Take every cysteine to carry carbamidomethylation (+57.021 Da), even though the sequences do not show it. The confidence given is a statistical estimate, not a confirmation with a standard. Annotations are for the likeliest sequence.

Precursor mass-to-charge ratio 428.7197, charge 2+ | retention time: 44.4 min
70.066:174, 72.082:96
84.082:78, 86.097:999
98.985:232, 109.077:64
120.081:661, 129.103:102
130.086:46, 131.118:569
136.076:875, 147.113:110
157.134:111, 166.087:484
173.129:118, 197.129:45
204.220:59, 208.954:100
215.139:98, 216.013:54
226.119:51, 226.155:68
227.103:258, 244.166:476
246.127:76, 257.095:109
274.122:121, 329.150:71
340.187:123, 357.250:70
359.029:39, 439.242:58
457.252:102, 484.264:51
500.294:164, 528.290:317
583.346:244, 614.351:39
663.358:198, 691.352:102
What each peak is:
166.087 y1
329.150 y2
457.252 b4
528.290 b5
691.352 b6
439.242 b4-H2O
500.294 a5
663.358 a6
120.081 immonium F
136.076 immonium Y
Top hit: RAQTAYF
Probability: 80%
Precursor neutral mass: 855.425 Da

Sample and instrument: Protease for the digest: trypsin. These spectra were measured on Q Exactive.